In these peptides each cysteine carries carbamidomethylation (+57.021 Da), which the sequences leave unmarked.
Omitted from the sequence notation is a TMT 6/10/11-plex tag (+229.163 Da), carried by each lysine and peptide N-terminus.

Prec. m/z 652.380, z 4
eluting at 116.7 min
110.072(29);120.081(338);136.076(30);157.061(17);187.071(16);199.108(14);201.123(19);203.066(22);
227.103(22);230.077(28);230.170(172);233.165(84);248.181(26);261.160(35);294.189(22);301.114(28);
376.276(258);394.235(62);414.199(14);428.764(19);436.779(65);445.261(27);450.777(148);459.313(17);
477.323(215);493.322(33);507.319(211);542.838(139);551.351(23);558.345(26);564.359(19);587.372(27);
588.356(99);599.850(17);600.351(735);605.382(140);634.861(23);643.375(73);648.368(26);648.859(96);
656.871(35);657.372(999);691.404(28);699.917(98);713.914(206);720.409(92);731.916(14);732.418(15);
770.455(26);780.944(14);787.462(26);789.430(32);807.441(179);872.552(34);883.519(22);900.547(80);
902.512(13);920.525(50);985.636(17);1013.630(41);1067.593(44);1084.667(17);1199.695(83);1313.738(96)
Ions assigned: 376.276: y1 +K | 477.323: y2 +T | 605.382: y3 +Q | 720.409: y4 +D | 807.441: y5 +S | 920.525: y6 +L | 1067.593: y7 +F | 787.462: b5 | 394.235: b5++ | 900.547: b6 +I | 450.777: b6++ | 1013.630: b7 +I | 507.319: b7++ | 1084.667: b8 +A | 542.838: b8++ | 1199.695: b9 +D | 600.351: b9++ | 1313.738: b10 +N | 657.372: b10++ | 713.914: b11++ +I | 770.455: b12++ +I | 459.313: y2-H2O | 587.372: y3-H2O | 588.356: y3-NH3 | 294.189: y3-H2O++ | 789.430: y5-H2O | 902.512: y6-H2O | 883.519: b6-NH3 | 648.368: b10-H2O++ | 648.859: b10-NH3++ | 872.552: a6 | 985.636: a7 | 187.071: internal AD | 201.123: internal LS | 203.066: internal SD | 230.077: internal DN | 233.165: internal IF-CO | 261.160: internal IF | 301.114: internal ADN | 414.199: internal IADN | 120.081: immonium F | 230.170: whole tag
Candidate sequences:
1. RQATTIIADNIIFLSDQTK - very high
Calculated monoisotopic mass: 2605.4845 Da
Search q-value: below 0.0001
Protein match: Single-stranded DNA-binding protein, mitochondrial (SSBP1, Q04837)
Position in protein: 127-145
Species: Homo sapiens

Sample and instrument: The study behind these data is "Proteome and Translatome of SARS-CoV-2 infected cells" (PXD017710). Origin (species): Homo sapiens. The digest was prepared with trypsin. Fragmentation was carried out by HCD, with Q Exactive HF as the instrument.